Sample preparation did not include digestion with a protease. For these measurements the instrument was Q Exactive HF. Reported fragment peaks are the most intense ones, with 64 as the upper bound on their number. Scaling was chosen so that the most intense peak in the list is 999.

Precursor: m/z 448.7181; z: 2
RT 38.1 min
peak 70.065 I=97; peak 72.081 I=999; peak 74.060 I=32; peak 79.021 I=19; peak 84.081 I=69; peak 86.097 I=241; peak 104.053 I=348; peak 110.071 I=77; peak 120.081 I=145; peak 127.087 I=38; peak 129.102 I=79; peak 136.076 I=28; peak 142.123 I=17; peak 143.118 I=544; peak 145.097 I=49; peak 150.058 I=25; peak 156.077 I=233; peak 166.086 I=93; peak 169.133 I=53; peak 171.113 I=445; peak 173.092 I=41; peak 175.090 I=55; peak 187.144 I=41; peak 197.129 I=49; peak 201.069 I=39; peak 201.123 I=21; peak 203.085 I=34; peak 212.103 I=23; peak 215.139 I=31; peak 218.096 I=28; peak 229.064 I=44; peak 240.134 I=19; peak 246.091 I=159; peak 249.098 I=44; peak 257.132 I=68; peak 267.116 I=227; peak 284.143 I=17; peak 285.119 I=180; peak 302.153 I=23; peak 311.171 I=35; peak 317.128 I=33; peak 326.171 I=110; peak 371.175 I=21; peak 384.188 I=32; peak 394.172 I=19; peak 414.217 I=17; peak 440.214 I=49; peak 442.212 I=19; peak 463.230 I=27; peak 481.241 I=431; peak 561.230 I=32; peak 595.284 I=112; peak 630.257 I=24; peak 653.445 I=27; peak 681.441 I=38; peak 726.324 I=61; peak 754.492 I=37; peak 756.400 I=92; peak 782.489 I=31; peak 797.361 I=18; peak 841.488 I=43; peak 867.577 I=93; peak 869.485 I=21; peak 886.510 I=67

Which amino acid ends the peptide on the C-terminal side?
Histidine, symbol H.

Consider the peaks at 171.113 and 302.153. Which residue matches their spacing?
The gap equals 131.040 and corresponds to methionine (M), which has a residue mass of 131.040.

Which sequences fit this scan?
VAMNPVEH
Match probability: 99%

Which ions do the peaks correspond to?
[(70.065, "imm(P)"), (72.081, "imm(V)"), (104.053, "imm(M)"), (110.071, "imm(H)"), (143.118, "a2"), (156.077, "y1"), (169.133, "int. PV-CO"), (171.113, "b2"), (175.090, "int. AM-CO"), (197.129, "int. PV"), (203.085, "int. AM"), (212.103, "int. NP"), (218.096, "int. MN-CO"), (246.091, "int. MN"), (284.143, "b3-H2O"), (285.119, "y2"), (302.153, "b3"), (311.171, "int. NPV"), (317.128, "int. AMN"), (326.171, "int. PVE"), (384.188, "y3"), (440.214, "int. NPVE"), (442.212, "int. MNPV"), (463.230, "y4-H2O"), (481.241, "y4"), (595.284, "y5"), (726.324, "y6"), (797.361, "y7")]

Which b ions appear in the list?
b2 and b3.

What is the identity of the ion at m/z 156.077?
m/z 156.077, ion y1, the last residue (H), charge 1+.

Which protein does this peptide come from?
Large ribosomal subunit protein uL2 (RPL8, P62917, Homo sapiens), residues 202 to 209.